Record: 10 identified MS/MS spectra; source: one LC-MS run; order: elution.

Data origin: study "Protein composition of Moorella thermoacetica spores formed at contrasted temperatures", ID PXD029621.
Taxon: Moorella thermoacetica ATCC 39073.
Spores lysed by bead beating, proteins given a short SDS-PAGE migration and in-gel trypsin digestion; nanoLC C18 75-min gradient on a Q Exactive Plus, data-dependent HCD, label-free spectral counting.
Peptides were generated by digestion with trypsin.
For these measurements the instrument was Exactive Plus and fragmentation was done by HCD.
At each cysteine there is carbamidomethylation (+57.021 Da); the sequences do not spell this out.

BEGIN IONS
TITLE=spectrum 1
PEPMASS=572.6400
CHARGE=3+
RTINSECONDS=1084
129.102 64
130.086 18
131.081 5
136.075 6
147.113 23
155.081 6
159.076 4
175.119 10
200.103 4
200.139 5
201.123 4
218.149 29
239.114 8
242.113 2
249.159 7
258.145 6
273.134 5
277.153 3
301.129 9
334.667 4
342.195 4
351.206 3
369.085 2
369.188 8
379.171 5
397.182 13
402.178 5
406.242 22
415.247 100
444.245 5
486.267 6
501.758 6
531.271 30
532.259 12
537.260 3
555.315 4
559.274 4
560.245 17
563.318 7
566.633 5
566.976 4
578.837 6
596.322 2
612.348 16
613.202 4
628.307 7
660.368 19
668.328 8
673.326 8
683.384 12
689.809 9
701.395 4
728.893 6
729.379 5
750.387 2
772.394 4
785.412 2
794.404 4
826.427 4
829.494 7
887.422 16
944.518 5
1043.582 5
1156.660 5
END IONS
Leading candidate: ASTHYIVDTRKPEAK - 99%
PTMs: none; Precursor error: -1.2 ppm; Matched intensity: 72%; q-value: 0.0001; Neutral mass: 1714.898 Da; Order not shown by the fragments: A1-S2, T9-K11, P12-E13
Interpreted peaks:
| m/z | ion |
|---|---|
| 129.102 | y(1)-18 |
| 130.086 | y(1)-17 |
| 131.081 | a(2) |
| 136.075 | Y immonium |
| 147.113 | y(1) |
| 159.076 | b(2) |
| 200.139 | y(2)-18 |
| 201.123 | y(2)-17 |
| 218.149 | y(2) |
| 239.114 | internal TH |
| 242.113 | b(3)-18 |
| 249.159 | internal YI-28 |
| 273.134 | internal HY-28 |
| 277.153 | internal YI |
| 301.129 | internal HY |
| 369.188 | a(4) |
| 379.171 | b(4)-18 |
| 397.182 | b(4) |
| 402.178 | internal THY |
| 406.242 | y(7)-18^2 |
| 415.247 | y(7)^2 |
| 444.245 | y(4) |
| 486.267 | y(12)^3 |
| 555.315 | y(5)-17 |
| 560.245 | b(5) |
| 566.633 | p-18^3 |
| 578.837 | y(10)^2 |
| 660.368 | y(11)^2 |
| 673.326 | b(6) |
| 728.893 | y(12)^2 |
| 772.394 | b(7) |
| 785.412 | b(14)^2 |
| 829.494 | y(7) |
| 887.422 | b(8) |
| 944.518 | y(8) |
| 1043.582 | y(9) |
| 1156.660 | y(10) |

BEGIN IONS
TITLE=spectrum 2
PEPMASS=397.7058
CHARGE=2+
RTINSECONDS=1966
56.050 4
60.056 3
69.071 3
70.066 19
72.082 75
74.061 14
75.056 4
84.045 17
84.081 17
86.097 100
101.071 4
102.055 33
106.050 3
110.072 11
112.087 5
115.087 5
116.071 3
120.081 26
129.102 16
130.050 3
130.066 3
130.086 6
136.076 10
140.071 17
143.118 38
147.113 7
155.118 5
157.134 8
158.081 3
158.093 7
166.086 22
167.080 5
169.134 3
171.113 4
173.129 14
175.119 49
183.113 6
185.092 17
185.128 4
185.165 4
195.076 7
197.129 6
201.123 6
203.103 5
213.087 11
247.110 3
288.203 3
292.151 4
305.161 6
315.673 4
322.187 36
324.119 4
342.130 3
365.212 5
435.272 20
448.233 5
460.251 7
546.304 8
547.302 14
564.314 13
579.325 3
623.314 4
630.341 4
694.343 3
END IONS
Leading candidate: SGAGVEFK - 90%
PTMs: none; Precursor error: +0.0 ppm; Matched intensity: 26%; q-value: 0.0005; Source protein: Uncharacterized protein (MOTE_09830, A0A1J5NVE6); Neutral mass: 793.397 Da; Order not shown by the fragments: S1-A3, G4-F7
Interpreted peaks:
| m/z | ion |
|---|---|
| 72.082 | V immonium |
| 84.045 | E-18 immonium |
| 84.081 | K-17 immonium |
| 102.055 | E immonium |
| 120.081 | F immonium |
| 129.102 | y(1)-18 |
| 130.086 | y(1)-17 |
| 147.113 | y(1) |
| 579.325 | y(5) |

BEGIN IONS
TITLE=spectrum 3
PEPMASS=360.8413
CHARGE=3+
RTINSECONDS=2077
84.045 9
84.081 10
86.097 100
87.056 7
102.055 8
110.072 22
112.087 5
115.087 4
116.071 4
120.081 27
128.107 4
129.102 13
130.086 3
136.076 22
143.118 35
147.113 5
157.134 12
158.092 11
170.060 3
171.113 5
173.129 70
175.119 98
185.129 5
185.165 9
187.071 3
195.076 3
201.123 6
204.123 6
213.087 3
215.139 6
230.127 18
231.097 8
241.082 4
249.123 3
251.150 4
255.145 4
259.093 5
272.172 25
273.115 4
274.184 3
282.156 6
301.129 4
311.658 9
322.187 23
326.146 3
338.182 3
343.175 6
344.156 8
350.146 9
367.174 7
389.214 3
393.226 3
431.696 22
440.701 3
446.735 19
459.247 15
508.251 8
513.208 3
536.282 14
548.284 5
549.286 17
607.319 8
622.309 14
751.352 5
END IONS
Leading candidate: SLEEYHFR - 99%
PTMs: none; Precursor error: -1.4 ppm; Matched intensity: 63%; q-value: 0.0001; Neutral mass: 1079.502 Da; Order not shown by the fragments: S1-L2
Interpreted peaks:
| m/z | ion |
|---|---|
| 84.045 | E-18 immonium |
| 86.097 | L/I immonium |
| 102.055 | E immonium |
| 110.072 | H immonium |
| 112.087 | R-17 immonium |
| 120.081 | F immonium |
| 136.076 | Y immonium |
| 158.092 | y(1)-17 |
| 173.129 | a(2) |
| 175.119 | y(1) |
| 201.123 | b(2) |
| 230.127 | y(3)^2 |
| 231.097 | internal EE-28 |
| 241.082 | internal EE-18 |
| 259.093 | internal EE |
| 301.129 | internal YH |
| 311.658 | y(4)^2 |
| 322.187 | y(2) |
| 367.174 | y(5)-18^2 |
| 431.696 | y(6)-18^2 |
| 440.701 | y(6)^2 |
| 459.247 | y(3) |
| 622.309 | y(4) |
| 751.352 | y(5) |

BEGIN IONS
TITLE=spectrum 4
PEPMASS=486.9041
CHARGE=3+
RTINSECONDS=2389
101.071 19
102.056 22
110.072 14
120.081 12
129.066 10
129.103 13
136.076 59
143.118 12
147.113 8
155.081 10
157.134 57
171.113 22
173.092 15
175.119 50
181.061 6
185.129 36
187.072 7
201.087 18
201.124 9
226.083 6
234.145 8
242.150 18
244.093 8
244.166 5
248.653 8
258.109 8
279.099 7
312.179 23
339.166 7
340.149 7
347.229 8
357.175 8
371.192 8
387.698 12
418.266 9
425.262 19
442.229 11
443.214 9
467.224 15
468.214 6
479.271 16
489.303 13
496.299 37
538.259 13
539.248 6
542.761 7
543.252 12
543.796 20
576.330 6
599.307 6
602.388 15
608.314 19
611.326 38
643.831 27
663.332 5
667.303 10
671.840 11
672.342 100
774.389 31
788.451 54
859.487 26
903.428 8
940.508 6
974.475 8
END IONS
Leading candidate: QDLQAEYDALHR - 99%
PTMs: none; Precursor error: +0.4 ppm; Matched intensity: 61%; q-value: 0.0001; Neutral mass: 1457.690 Da; Order not shown by the fragments: Q1-D2
Interpreted peaks:
| m/z | ion |
|---|---|
| 101.071 | a(1) |
| 102.056 | E immonium |
| 110.072 | H immonium |
| 136.076 | Y immonium |
| 157.134 | internal AL-28 |
| 173.092 | internal AE-28 |
| 175.119 | y(1) |
| 185.129 | internal AL |
| 187.072 | internal DA |
| 201.087 | internal AE |
| 226.083 | b(2)-18 |
| 242.150 | internal LQ |
| 244.093 | b(2) |
| 248.653 | y(4)^2 |
| 279.099 | internal YD |
| 312.179 | y(2) |
| 339.166 | b(3)-18 |
| 340.149 | b(3)-17 |
| 357.175 | b(3) |
| 387.698 | y(6)^2 |
| 425.262 | y(3) |
| 442.229 | internal LQAE |
| 443.214 | y(7)-18^2 |
| 467.224 | b(4)-18 |
| 479.271 | y(4)-17 |
| 496.299 | y(4) |
| 538.259 | b(5)-18 |
| 539.248 | b(5)-17 |
| 542.761 | y(9)-18^2 |
| 543.252 | y(9)-17^2 |
| 599.307 | y(10)-18^2 |
| 608.314 | y(10)^2 |
| 611.326 | y(5) |
| 667.303 | b(6)-18 |
| 774.389 | y(6) |
| 903.428 | y(7) |
| 974.475 | y(8) |

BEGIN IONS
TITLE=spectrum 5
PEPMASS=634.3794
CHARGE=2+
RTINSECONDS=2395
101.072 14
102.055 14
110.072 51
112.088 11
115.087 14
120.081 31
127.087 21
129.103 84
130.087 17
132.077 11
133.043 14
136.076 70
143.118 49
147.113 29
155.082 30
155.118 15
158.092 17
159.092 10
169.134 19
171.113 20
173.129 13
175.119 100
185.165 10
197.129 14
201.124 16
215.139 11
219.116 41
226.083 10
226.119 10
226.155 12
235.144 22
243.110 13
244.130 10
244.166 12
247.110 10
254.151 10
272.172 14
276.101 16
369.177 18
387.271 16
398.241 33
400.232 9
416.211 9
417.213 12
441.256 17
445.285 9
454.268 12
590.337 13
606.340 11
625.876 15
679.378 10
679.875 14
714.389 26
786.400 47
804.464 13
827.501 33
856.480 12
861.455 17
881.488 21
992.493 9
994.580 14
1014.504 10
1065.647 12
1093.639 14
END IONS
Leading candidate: LGGGRPTLELVR - 90%
PTMs: none; Precursor error: +2.7 ppm; Matched intensity: 26%; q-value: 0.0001; Neutral mass: 1266.744 Da; Order not shown by the fragments: L1-G2, G3-R5, P6-E9
Interpreted peaks:
| m/z | ion |
|---|---|
| 102.055 | E immonium |
| 112.088 | R-17 immonium |
| 143.118 | a(2) |
| 158.092 | y(1)-17 |
| 171.113 | b(2) |
| 175.119 | y(1) |
| 387.271 | y(3) |
| 441.256 | b(5) |
| 827.501 | y(7) |
| 881.488 | b(9) |
| 994.580 | b(10) |
| 1065.647 | a(11) |
| 1093.639 | b(11) |
Further peaks fit a co-eluting peptide: AGM[Oxidation]MFGGVTPGAR [z=2] - b(3) 276.101, y(4) 400.232, y(8) 714.389, y(9) 861.455, y(10) 992.493

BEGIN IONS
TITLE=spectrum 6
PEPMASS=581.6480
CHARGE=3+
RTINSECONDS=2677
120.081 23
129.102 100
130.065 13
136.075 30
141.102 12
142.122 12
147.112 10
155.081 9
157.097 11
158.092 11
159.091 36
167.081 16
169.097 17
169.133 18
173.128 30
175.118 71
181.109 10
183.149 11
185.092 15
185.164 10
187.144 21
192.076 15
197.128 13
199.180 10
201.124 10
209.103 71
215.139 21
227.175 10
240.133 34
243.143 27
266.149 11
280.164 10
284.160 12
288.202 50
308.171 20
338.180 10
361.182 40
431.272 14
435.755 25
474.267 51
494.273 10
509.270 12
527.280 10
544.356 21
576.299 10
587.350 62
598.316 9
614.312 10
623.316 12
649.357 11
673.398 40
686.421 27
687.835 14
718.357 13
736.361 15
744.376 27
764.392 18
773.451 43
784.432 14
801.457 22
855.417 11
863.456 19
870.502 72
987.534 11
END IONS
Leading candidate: APVTASASSTPSVIIGER - 99%
PTMs: none; Precursor error: +0.7 ppm; Matched intensity: 34%; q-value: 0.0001; Source protein: Copper amine oxidase-like protein (Moth_2343, Q2RG10); Neutral mass: 1741.922 Da; Order not shown by the fragments: A1-P2, V3-S6, S8-T10, G16-E17
Interpreted peaks:
| m/z | ion |
|---|---|
| 141.102 | a(2) |
| 158.092 | y(1)-17 |
| 169.097 | b(2) |
| 175.118 | y(1) |
| 266.149 | internal PSV-18 |
| 284.160 | internal PSV |
| 361.182 | y(3) |
| 435.755 | y(8)^2 |
| 474.267 | y(4) |
| 509.270 | b(6)-18 |
| 527.280 | b(6) |
| 587.350 | y(5) |
| 598.316 | b(7) |
| 686.421 | y(6) |
| 773.451 | y(7) |
| 855.417 | b(10)-18 |
| 870.502 | y(8) |
Further peaks fit a co-eluting peptide: EKLEEEWQELQKR [z=3] - y(3) 431.272, y(4) 544.356, y(5) 673.398, y(6) 801.457, y(7) 987.534

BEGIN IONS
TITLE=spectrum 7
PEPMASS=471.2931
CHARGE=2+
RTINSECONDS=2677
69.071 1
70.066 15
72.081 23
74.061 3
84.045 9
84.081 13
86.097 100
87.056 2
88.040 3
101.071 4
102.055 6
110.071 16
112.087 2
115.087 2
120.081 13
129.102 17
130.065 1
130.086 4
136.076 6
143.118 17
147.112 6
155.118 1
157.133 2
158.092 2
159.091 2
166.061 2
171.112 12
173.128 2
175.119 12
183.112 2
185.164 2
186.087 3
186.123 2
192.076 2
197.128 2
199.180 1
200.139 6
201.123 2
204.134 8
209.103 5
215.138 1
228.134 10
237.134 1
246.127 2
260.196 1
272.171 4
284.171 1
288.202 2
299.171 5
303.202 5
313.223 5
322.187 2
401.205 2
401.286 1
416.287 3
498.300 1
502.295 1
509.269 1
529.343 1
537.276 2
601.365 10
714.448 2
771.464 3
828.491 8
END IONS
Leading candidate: LGGIGQLVGK - 99%
PTMs: none; Precursor error: +1.1 ppm; Matched intensity: 67%; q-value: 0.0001; Neutral mass: 940.572 Da; Order not shown by the fragments: G5-Q6
Interpreted peaks:
| m/z | ion |
|---|---|
| 72.081 | V immonium |
| 84.045 | Q-17 immonium |
| 84.081 | K-17 immonium |
| 86.097 | L/I immonium |
| 101.071 | Q immonium |
| 129.102 | y(1)-18 |
| 130.086 | y(1)-17 |
| 143.118 | a(2) |
| 147.112 | y(1) |
| 158.092 | internal GQ-28 |
| 171.112 | b(2) |
| 186.087 | internal GQ |
| 186.123 | y(2)-18 |
| 200.139 | a(3) |
| 204.134 | y(2) |
| 228.134 | b(3) |
| 299.171 | internal IGQ |
| 303.202 | y(3) |
| 416.287 | y(4) |
| 509.269 | b(6)-17 |
| 601.365 | y(6) |
| 714.448 | y(7) |
| 771.464 | y(8) |
| 828.491 | y(9) |

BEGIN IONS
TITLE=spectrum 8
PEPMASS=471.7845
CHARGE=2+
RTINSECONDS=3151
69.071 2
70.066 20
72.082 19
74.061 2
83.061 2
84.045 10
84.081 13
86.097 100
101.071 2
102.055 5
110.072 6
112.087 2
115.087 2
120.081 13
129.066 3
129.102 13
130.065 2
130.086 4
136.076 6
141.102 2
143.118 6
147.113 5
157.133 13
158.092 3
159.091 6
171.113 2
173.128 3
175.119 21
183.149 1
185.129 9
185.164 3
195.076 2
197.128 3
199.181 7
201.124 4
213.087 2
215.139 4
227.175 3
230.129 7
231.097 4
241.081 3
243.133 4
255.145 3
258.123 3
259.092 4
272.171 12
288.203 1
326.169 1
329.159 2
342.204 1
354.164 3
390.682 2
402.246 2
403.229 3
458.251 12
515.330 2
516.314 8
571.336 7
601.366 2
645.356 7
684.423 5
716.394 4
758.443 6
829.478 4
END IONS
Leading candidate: LALEIIDR - 99%
PTMs: none; Precursor error: -0.1 ppm; Matched intensity: 44%; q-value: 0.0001; Neutral mass: 941.554 Da; Order not shown by the fragments: I6-D7
Interpreted peaks:
| m/z | ion |
|---|---|
| 84.045 | E-18 immonium |
| 86.097 | L/I immonium |
| 102.055 | E immonium |
| 112.087 | R-17 immonium |
| 157.133 | a(2) |
| 158.092 | y(1)-17 |
| 175.119 | y(1) |
| 185.129 | b(2) |
| 342.204 | internal IID |
| 403.229 | y(3) |
| 516.314 | y(4) |
| 645.356 | y(5) |
| 758.443 | y(6) |
| 829.478 | y(7) |

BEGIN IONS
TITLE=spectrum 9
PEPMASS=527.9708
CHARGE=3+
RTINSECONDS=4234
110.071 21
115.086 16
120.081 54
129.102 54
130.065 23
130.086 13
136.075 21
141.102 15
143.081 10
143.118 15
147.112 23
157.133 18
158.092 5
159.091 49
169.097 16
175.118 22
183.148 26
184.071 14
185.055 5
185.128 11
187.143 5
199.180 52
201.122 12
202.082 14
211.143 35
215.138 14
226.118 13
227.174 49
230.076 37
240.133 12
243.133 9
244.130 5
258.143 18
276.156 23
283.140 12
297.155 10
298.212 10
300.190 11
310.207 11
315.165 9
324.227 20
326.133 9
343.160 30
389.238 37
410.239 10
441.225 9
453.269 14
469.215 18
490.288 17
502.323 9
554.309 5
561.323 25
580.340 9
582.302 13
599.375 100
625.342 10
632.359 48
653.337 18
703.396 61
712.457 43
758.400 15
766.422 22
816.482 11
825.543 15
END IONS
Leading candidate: ILAPAGGWLAAATLEK - 99%
PTMs: none; Precursor error: -1.3 ppm; Matched intensity: 45%; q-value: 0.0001; Neutral mass: 1580.891 Da; Order not shown by the fragments: P4-G7
Interpreted peaks:
| m/z | ion |
|---|---|
| 129.102 | y(1)-18 |
| 130.086 | y(1)-17 |
| 147.112 | y(1) |
| 159.091 | W immonium |
| 199.180 | a(2) |
| 226.118 | internal PAG |
| 227.174 | b(2) |
| 240.133 | internal APA |
| 244.130 | internal AAT |
| 258.143 | y(2)-18 |
| 276.156 | y(2) |
| 283.140 | internal PAGG |
| 297.155 | internal APAG |
| 298.212 | b(3) |
| 315.165 | internal AAAT |
| 389.238 | y(3) |
| 469.215 | internal PAGGW |
| 490.288 | y(4) |
| 561.323 | y(5) |
| 580.340 | b(7) |
| 582.302 | internal PAGGWL |
| 632.359 | y(6) |
| 703.396 | y(7) |
| 766.422 | b(8) |
| 816.482 | y(8) |

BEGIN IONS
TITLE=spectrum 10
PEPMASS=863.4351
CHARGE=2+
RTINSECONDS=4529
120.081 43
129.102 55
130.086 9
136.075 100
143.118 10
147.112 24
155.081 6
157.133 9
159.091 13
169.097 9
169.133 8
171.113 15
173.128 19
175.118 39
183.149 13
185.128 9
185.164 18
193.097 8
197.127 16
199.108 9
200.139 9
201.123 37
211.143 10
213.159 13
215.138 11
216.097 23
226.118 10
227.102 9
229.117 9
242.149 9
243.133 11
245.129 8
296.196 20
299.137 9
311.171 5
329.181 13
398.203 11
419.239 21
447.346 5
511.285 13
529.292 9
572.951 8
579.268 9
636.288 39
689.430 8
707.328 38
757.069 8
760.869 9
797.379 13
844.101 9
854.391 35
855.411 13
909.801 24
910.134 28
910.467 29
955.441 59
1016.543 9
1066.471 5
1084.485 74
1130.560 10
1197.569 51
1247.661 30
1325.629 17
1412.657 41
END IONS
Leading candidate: LSISQLETFAGCPFR - 99%
PTMs: only the fixed ones; Precursor error: +0.0 ppm; Matched intensity: 52%; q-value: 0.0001; Neutral mass: 1724.856 Da; Order not shown by the fragments: L1-S2, P13-F14
Interpreted peaks:
| m/z | ion |
|---|---|
| 120.081 | F immonium |
| 173.128 | a(2) |
| 175.118 | y(1) |
| 201.123 | b(2) |
| 215.138 | internal LE-28 |
| 216.097 | internal SQ |
| 242.149 | internal QL |
| 243.133 | internal LE |
| 245.129 | internal PF |
| 296.196 | b(3)-18 |
| 311.171 | internal ISQ-18 |
| 329.181 | internal ISQ |
| 419.239 | y(3) |
| 511.285 | b(5)-18 |
| 529.292 | b(5) |
| 579.268 | y(4) |
| 636.288 | y(5) |
| 707.328 | y(6) |
| 854.391 | y(7) |
| 955.441 | y(8) |
| 1066.471 | y(9)-18 |
| 1084.485 | y(9) |
| 1130.560 | b(11)-17 |
| 1197.569 | y(10) |
| 1325.629 | y(11) |
| 1412.657 | y(12) |